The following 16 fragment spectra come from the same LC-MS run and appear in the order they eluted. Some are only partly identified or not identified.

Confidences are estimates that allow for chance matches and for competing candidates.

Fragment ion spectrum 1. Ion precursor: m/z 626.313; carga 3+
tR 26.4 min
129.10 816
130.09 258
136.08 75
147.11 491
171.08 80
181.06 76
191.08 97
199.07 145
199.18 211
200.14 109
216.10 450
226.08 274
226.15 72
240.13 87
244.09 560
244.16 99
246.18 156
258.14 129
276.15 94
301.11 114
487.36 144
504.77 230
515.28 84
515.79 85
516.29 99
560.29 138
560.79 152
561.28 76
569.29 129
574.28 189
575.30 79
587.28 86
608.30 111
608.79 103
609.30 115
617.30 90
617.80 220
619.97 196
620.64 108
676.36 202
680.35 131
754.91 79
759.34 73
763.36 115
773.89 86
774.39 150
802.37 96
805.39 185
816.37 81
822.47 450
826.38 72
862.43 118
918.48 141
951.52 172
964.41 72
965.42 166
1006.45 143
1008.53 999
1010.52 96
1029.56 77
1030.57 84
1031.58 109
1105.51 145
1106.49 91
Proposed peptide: EAKENEEKIETAVEEK with an M+1 precursor (confidence 0.90)
Formula: C78H130N20O33; Calculated monoisotopic mass: 1874.9109 Da; Intensity explained: 29%
Interpreted peaks: 129.10: y1-H2O | 147.11: y1 | 130.09: y1-NH3 | 676.36: y6 | 619.97: prec-H2O^3+ | 805.39: y7 | 774.39: y13^2+ | 918.48: y8 | 258.14: y2-H2O | 516.29: y9-NH3^2+ 2nd isotope | 276.15: y2 | 515.79: y9-NH3^2+ isotope | 515.28: y9-NH3^2+ | 1030.57: y9-NH3 isotope | 575.30: y5 | 1029.56: y9-NH3

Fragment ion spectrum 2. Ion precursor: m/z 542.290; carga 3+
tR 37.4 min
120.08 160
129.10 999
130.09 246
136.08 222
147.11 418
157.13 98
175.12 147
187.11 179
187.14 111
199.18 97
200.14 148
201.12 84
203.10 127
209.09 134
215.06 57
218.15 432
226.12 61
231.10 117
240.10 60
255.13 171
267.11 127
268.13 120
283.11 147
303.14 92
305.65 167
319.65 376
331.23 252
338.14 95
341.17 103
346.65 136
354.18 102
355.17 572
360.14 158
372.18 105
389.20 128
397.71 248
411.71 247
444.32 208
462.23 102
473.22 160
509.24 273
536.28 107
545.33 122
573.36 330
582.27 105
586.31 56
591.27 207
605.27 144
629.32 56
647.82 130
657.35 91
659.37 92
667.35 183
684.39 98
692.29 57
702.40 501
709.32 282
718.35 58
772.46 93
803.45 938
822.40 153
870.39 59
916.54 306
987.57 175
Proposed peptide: SDEKRSDVIELLAK and a sodium ion in place of a proton (+21.982 Da), position not fixed by the fragments (confidence 0.40); alternatively other (confidence 0.60)
Interpreted peaks: 129.10: y1-H2O | 218.15: y2 | 147.11: y1 | 319.65: b5^2+ | 573.36: y5 | 331.23: y3 | 130.09: y1-NH3 | 444.32: y4 | 591.27: b10^2+ | 987.57: y9 | 200.14: y2-H2O | 647.82: b11^2+ | 536.28: prec-H2O^3+ | 582.27: b10-H2O^2+ | 201.12: y2-NH3

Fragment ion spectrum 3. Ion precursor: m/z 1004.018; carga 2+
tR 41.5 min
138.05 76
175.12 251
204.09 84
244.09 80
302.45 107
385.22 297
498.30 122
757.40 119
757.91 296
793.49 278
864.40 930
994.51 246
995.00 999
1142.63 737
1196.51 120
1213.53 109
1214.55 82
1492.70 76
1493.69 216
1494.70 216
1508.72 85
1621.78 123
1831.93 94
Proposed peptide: RVELPVVPHDSC(cam)QNSLR with an M+1 precursor (confidence 0.90)
Formula: C84H140N28O27S; Calculated monoisotopic mass: 2005.0163 Da; Intensity explained: 73%
Interpreted peaks: 995.00: prec-NH3^2+ | 864.40: y7 | 1142.63: b10 | 385.22: b3 | 793.49: b7 | 175.12: y1 | 994.51: prec-H2O^2+ | 498.30: b4 | 1196.51: y10-NH3 | 1213.53: y10 | 1508.72: y13

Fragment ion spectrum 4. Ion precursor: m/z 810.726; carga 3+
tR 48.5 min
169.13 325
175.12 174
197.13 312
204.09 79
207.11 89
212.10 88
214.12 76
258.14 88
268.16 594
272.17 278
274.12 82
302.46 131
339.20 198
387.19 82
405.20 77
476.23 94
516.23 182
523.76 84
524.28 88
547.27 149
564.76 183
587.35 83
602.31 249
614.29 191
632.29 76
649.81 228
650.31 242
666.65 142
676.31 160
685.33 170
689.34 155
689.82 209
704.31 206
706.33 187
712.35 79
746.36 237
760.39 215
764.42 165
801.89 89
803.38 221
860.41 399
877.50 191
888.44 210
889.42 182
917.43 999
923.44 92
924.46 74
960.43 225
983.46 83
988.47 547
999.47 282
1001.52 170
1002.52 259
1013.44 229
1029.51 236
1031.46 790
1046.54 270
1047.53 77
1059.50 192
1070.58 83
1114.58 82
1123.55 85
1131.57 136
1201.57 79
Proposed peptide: LC(cam)SM(ox)PVGGAAAPVAAAAGGGGAAAAEEK with an M+2 precursor (confidence 0.98)
Formula: C100H166N30O36S2; Calculated monoisotopic mass: 2427.1522 Da; Intensity explained: 45%
Interpreted peaks: 917.43: y11 | 1031.46: b11 | 268.16: internal APV | 988.47: y12 | 860.41: y10 | 746.36: y8 | 1013.44: b11-H2O | 960.43: b10 | 803.38: y9 | 704.31: b6 | 339.20: internal AAPV | 1059.50: y13 | 689.34: y7 | 547.27: y5 | 476.23: y4 | 258.14: y2-H2O | 274.12: b2 | 387.19: y3-H2O | 1201.57: y15 | 405.20: y3 | 214.12: internal VGG

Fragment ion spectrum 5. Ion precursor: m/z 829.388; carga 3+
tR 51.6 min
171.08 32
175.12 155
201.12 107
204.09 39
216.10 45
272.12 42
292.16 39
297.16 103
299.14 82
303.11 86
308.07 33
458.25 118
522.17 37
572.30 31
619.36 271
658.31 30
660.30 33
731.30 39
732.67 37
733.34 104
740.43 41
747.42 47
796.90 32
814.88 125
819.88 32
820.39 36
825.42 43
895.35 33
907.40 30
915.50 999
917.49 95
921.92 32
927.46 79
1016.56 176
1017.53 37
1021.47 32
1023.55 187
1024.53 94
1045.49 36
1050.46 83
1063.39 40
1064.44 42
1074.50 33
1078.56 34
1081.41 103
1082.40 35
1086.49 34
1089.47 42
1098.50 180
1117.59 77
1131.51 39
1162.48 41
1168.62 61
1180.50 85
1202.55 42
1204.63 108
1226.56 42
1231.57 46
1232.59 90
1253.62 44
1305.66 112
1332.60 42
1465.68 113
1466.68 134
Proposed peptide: SASAM(ox)SENTGEVTSTTPAQPSFIR with an M+1 precursor (confidence 0.90)
Formula: C102H165N29O41S; Calculated monoisotopic mass: 2484.1438 Da; Intensity explained: 51%
Interpreted peaks: 915.50: y8 | 619.36: y5 | 1016.56: y9 | 175.12: y1 | 458.25: y8^2+ | 1305.66: y12 | 1204.63: y11 | 201.12: internal VT | 1081.41: b11 | 297.16: internal PAQ | 1180.50: b12 | 299.14: b4-H2O | 1117.59: y10 | 747.42: y6 | 216.10: internal NT | 1162.48: b12-H2O | 1063.39: b11-H2O | 895.35: b9

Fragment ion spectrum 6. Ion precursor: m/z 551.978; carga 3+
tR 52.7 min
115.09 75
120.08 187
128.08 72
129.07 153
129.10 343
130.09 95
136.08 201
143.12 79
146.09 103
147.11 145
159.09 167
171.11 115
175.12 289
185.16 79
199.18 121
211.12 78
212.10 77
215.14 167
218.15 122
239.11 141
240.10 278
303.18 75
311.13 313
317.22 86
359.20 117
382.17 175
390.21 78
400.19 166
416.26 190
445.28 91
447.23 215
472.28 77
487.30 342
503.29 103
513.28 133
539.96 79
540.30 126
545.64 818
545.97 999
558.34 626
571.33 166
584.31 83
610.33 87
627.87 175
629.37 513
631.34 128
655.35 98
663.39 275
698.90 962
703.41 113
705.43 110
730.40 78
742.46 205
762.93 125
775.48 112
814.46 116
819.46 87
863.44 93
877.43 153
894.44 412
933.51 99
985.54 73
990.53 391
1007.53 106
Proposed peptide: QQAALRQDLAAALQR with an M+1 precursor (confidence 0.90); alternatively Q(deam)QAALRQDLAAALQR (confidence 0.10)
The extra dalton could be deamidation or an isotope peak.
Formula: C69H121N25O22; Calculated monoisotopic mass: 1651.9118 Da; Intensity explained: 63%
Interpreted peaks for the first candidate: 545.97: prec-NH3^3+ | 698.90: y13^2+ | 545.64: prec-H2O^3+ | 558.34: y5 | 629.37: y6 | 894.44: b8-NH3 | 487.30: y4 | 311.13: b3-NH3 | 175.12: y1 | 240.10: b2-NH3 | 663.39: y12^2+ | 447.23: b8-H2O^2+ | 742.46: y7 | 416.26: y3 | 382.17: b4-NH3 | 627.87: y11^2+ | 400.19: internal RQD | 571.33: y10^2+ | 239.11: b2-H2O | 513.28: internal LRQD | 762.93: y14^2+ | 1007.53: b9-NH3 | 610.33: b12-H2O^2+ | 390.21: b7-NH3^2+ | 303.18: y2 | 985.54: y9

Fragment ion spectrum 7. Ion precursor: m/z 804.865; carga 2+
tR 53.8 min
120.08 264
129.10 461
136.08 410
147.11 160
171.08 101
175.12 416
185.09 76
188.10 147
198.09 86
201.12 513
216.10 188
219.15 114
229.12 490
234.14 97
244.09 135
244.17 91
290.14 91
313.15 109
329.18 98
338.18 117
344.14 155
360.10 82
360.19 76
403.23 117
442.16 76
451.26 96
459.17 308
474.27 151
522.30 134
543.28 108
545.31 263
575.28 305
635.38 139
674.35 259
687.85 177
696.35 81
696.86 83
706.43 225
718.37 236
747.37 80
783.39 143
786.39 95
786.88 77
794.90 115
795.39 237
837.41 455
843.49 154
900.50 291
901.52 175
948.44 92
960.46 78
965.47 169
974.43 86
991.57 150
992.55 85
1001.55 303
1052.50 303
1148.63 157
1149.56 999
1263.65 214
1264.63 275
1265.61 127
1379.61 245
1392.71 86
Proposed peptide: VEDDPSQYEAALDR with an M+1 precursor (confidence 0.99)
Formula: C67H102N18O28; Calculated monoisotopic mass: 1606.7111 Da; Intensity explained: 51%
Interpreted peaks: 1149.56: y10 | 201.12: a2 | 229.12: b2 | 837.41: y7 | 175.12: y1 | 136.08: immonium Y | 459.17: b4 | 575.28: y10^2+ | 1052.50: y9 | 545.31: y5 | 674.35: y6 | 1379.61: y12 | 216.10: internal SQ | 965.47: y8 | 344.14: b3 | 474.27: y4 | 188.10: internal SQ-CO | 403.23: y3 | 948.44: y8-NH3 | 290.14: y2 | 198.09: internal SQ-H2O | 360.10: internal EDD | 185.09: internal PS

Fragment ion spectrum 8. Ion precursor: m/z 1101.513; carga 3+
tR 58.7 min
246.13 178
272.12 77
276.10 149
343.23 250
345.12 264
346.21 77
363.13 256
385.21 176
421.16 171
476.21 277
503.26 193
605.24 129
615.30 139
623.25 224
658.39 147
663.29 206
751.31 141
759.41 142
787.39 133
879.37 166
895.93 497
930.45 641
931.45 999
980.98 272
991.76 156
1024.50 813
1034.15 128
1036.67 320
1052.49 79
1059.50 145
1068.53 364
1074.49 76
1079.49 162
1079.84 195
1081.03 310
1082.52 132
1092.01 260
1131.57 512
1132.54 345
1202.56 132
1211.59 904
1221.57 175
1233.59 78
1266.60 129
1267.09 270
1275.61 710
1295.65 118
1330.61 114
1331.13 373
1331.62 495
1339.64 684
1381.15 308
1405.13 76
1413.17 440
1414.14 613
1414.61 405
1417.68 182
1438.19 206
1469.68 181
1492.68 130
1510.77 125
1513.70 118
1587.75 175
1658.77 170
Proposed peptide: TTC(cam)LM(ox)QQC(cam)TLSVAGC(cam)RPVYQPGIC(cam)C(cam)PVK with an M+2 precursor (confidence 0.99)
Formula: C136H226N40O43S6; Calculated monoisotopic mass: 3299.5052 Da; Intensity explained: 66%
Interpreted peaks: 931.45: y16^2+ | 1211.59: y21^2+ | 1024.50: y18^2+ | 1275.61: y22^2+ | 1339.64: y23^2+ | 930.45: y8 | 1131.57: y20^2+ | 895.93: y15^2+ | 1413.17: y24^2+ | 1331.13: y23-NH3^2+ | 1081.03: y19^2+ | 1381.15: y24-CH4SO^2+ | 476.21: b4 | 980.98: y17^2+ | 1267.09: y22-NH3^2+ | 345.12: b3-H2O | 363.13: b3 | 343.23: y3 | 623.25: b5 | 663.29: y5 | 503.26: y4 | 1417.68: y12 | 1469.68: y25^2+ | 1221.57: y10 | 421.16: internal C(cam)LM(ox) | 879.37: b7 | 276.10: internal M(ox)Q | 751.31: b6 | 787.39: y13^2+ | 1202.56: y21-H2O^2+ | 1492.68: b13-H2O | 605.24: b5-H2O | 1266.60: y22-H2O^2+ | 1330.61: y23-H2O^2+

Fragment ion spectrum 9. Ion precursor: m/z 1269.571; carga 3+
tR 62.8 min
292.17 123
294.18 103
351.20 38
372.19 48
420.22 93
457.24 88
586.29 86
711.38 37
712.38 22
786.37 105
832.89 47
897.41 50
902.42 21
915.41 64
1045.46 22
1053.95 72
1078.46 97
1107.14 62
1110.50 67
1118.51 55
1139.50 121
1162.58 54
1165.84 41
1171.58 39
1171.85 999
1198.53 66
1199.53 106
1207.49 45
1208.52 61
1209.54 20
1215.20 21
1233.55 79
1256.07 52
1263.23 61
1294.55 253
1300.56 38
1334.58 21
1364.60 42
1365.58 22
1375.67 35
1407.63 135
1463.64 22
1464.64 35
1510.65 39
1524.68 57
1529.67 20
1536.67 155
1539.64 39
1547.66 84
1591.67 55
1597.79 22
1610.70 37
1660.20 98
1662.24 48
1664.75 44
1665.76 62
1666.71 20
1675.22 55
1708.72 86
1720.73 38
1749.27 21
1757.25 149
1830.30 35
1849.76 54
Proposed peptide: YKPPPQPEQQTDDTQEEEKEISEYEAEEYFK with an M+2 precursor (confidence 0.99)
Formula: C167H242N38O64; Calculated monoisotopic mass: 3803.6850 Da; Intensity explained: 72%
Interpreted peaks: 1171.85: y29^3+ | 1294.55: y10 | 1536.67: y12 | 1757.25: y29^2+ | 1407.63: y11 | 292.17: b2 | 1139.50: y28^3+ | 1199.53: b20^2+ | 786.37: y6 | 294.18: y2 | 1660.20: y27^2+ | 1078.46: y8 | 420.22: internal PPPQ | 457.24: y3 | 1708.72: y28^2+ | 586.29: y4 | 1547.66: y25^2+ | 1198.53: y19^2+ | 915.41: y7 | 1665.76: y13 isotope | 1263.23: prec-NH3^3+ | 1524.68: b13 | 1256.07: b21^2+ | 897.41: y14^2+ | 372.19: b3-NH3 | 832.89: y13^2+ | 1207.49: y9 | 1664.75: y13 | 711.38: b6

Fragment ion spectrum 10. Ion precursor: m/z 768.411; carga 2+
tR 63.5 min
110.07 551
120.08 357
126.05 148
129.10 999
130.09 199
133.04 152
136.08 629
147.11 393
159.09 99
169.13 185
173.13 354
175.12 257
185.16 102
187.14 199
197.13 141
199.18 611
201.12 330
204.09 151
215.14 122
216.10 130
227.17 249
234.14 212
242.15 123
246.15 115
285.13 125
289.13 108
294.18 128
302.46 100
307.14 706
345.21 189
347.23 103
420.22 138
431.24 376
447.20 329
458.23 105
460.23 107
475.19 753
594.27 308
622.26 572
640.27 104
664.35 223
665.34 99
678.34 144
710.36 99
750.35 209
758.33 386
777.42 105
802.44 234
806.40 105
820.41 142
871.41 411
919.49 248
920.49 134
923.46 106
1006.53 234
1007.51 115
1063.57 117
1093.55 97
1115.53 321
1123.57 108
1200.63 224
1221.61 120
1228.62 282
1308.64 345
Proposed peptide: IISSQSLQAFDPTK with an M+1 precursor (confidence 0.99)
Formula: C68H111N17O23; Calculated monoisotopic mass: 1533.8039 Da; Intensity explained: 27%
Interpreted peaks: 129.10: y1-H2O | 199.18: a2 | 147.11: y1 | 120.08: immonium F | 1308.64: y12 | 227.17: b2 | 919.49: y8 | 1006.53: y9 | 130.09: y1-NH3 | 345.21: y3 | 678.34: y6 | 1221.61: y11 | 460.23: y4 | 806.40: y7

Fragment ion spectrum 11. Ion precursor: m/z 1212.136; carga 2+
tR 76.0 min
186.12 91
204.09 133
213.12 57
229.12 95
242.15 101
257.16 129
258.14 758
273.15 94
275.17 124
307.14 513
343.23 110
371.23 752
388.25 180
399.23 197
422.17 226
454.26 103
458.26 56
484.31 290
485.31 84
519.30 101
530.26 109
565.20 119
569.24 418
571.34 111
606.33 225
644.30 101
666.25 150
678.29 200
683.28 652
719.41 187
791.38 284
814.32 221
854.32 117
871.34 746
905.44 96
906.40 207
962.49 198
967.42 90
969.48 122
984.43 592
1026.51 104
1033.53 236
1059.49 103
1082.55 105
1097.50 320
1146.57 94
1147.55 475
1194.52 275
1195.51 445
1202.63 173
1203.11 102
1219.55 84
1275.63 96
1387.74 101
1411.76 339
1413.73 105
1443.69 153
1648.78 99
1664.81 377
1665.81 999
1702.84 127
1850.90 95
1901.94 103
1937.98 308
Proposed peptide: SAVLISGKPN(deam)C(cam)FIAGADISMLQK with an M+2 precursor (confidence 0.90)
Formula: C106H177N27O33S2; Calculated monoisotopic mass: 2420.2444 Da; Intensity explained: 29%
Interpreted peaks: 258.14: b3 | 371.23: b4 | 484.31: b5 | 1033.53: y10 | 606.33: y5 | 962.49: y9 | 719.41: y6 | 388.25: y3 | 257.16: y2-H2O | 1702.84: b17 | 275.17: y2 | 969.48: y18^2+ | 571.34: b6 | 343.23: a4 | 1082.55: y20^2+ | 242.15: internal IAG | 519.30: y4 | 1648.78: y15-NH3 | 1275.63: b12 | 1850.90: y17 | 273.15: internal SGK

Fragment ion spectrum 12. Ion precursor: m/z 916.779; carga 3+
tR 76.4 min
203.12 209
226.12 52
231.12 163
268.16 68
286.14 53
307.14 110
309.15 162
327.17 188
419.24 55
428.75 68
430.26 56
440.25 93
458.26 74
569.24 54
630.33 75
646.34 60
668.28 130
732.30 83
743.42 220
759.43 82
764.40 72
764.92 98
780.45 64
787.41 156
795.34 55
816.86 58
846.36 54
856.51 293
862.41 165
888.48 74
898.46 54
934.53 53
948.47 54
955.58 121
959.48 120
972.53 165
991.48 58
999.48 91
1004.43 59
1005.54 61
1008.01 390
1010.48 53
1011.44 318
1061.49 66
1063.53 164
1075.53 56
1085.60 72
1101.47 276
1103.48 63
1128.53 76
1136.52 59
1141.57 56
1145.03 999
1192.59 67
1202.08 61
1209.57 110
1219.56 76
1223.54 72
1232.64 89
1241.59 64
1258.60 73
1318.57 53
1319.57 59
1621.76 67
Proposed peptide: MVVNC(cam)QPPPTKENMDFVIEQIEK with an M+2 precursor (confidence 0.30); alternatively MVVN(deam)C(cam)QPPPTKENMDFVIEQIEK with an M+1 precursor (confidence 0.25); alternatively other (confidence 0.45)
The extra dalton could be deamidation or an isotope peak.
Interpreted peaks for the first candidate: 1008.01: y17^2+ | 203.12: a2 | 1063.53: y18-NH3^2+ | 231.12: b2 | 959.48: y16^2+ | 759.43: y6 | 1258.60: y21^2+ | 646.34: y5

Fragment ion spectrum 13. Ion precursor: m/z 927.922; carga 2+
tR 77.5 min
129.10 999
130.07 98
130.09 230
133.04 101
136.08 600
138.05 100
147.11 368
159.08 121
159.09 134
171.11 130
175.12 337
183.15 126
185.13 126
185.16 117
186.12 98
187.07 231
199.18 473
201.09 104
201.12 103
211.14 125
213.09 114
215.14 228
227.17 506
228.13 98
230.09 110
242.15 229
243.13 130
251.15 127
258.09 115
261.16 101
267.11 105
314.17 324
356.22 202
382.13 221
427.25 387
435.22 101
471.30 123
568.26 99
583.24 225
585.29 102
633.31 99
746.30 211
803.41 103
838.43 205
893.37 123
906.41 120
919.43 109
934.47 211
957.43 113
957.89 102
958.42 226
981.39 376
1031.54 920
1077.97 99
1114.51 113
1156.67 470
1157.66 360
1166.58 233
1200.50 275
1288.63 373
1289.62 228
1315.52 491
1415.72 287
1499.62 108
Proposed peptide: ILEAIDSGYFYDTM(diox)GK (confidence 0.85); alternatively other (confidence 0.15)
Formula: C83H123N17O29S; Calculated monoisotopic mass: 1853.8393 Da; Intensity explained: 39%
Interpreted peaks: 129.10: y1-H2O | 136.08: immonium Y | 227.17: b2 | 1315.52: y11 | 199.18: a2 | 427.25: b4 | 147.11: y1 | 314.17: internal LEA | 1200.50: y10 | 130.09: y1-NH3 | 583.24: y5 | 746.30: y6 | 356.22: b3 | 893.37: y7 | 1499.62: y13 | 186.12: y2-H2O

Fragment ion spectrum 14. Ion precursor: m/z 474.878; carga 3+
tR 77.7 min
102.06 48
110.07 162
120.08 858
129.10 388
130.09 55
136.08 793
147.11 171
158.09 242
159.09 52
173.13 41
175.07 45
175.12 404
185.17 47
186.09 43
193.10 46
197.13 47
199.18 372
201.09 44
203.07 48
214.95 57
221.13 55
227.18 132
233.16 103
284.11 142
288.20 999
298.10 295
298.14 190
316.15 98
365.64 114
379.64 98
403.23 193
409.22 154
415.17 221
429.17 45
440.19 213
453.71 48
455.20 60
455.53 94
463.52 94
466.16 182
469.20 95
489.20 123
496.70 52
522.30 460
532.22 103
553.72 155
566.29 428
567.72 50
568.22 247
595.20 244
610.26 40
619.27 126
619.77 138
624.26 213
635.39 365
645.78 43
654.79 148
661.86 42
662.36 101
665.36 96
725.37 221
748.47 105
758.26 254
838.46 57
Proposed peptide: NALEEYVYDLR with a calcium ion in place of two protons (+37.947 Da); the site is not settled (confidence 0.90)
Interpreted peaks: 288.20: y2 | 136.08: immonium Y | 566.29: y4 | 175.12: y1 | 758.26: b6 | 595.20: b5 | 158.09: a2 | 403.23: y3 | 466.16: b4 | 553.72: y8-H2O^2+ | 654.79: y10^2+ | 619.77: y9^2+ isotope | 619.27: y9^2+ | 665.36: y5 | 469.20: prec-NH3^3+ | 102.06: immonium E | 186.09: b2 | 645.78: y10-H2O^2+

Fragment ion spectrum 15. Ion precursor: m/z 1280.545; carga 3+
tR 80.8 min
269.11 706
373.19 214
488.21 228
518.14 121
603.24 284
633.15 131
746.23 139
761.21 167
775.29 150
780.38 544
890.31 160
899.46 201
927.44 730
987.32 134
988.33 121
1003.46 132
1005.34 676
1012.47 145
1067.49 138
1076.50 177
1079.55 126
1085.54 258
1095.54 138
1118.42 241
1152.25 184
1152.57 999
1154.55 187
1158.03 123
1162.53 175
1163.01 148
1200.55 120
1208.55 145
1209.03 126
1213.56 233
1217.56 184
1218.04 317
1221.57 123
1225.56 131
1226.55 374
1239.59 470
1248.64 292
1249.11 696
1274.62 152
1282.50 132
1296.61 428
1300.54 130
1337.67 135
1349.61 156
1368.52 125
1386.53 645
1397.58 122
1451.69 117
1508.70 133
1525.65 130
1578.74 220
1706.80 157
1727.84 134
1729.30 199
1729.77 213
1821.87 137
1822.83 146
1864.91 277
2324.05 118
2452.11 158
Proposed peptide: GFGTNFRFPQSGPGGAQDTTQGDQPFQDDGDDDLYS with an M+2 precursor (confidence 0.90)
Formula: C164H229N45O63; Calculated monoisotopic mass: 3836.6099 Da; Intensity explained: 51%
Interpreted peaks: 1152.57: b10 | 927.44: b8 | 269.11: y2 | 1386.53: y12 | 780.38: b7 | 1239.59: b11 | 1296.61: b12 | 1226.55: b24^2+ | 1218.04: b24-NH3^2+ | 488.21: internal DQPF | 1578.74: b16 | 373.19: internal FPQ | 899.46: a8 | 1217.56: b24-H2O^2+ | 1076.50: b21^2+ | 1162.53: b23^2+ | 2452.11: b24 | 1706.80: b17 | 1012.47: b20^2+ | 1067.49: b21-H2O^2+ | 1003.46: b20-H2O^2+ | 1368.52: y12-H2O | 1221.57: b11-H2O | 2324.05: b23

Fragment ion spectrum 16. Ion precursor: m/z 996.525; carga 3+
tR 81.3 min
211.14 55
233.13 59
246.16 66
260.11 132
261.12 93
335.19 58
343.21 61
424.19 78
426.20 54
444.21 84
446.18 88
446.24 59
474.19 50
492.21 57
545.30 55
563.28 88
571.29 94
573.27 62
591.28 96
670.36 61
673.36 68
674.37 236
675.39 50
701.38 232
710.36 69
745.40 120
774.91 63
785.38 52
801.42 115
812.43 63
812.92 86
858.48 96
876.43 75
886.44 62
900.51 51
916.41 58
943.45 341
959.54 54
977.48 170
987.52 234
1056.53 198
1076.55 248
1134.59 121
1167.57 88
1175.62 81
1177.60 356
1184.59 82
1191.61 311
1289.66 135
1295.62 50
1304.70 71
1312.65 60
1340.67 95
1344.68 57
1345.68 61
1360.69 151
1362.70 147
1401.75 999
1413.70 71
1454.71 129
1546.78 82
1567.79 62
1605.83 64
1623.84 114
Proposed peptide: KNNFAGILTTNTSPLTQQLGTDVFNYK with an M+2 precursor (confidence 0.98)
Formula: C133H209N35O43; Calculated monoisotopic mass: 2984.5244 Da; Intensity explained: 31%
Interpreted peaks: 1177.60: y21^2+ | 943.45: y8 | 1056.53: y9 | 1362.70: b13 | 745.40: b7 | 1623.84: y14 | 858.48: b8 | 571.29: y4 | 1167.57: y10-NH3 | 812.92: y14^2+ isotope | 1184.59: y10 | 1413.70: y12 | 1605.83: y14-H2O | 812.43: y14^2+ | 886.44: y7 | 1345.68: b13-NH3 | 670.36: y5 | 1312.65: y11 | 1344.68: b13-H2O | 959.54: b9 | 785.38: y6 | 1295.62: y11-NH3

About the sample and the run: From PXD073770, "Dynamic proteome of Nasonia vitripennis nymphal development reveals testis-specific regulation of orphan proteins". Biological source: Nasonia vitripennis. Protease: trypsin. Instrument of acquisition: Q Exactive HF.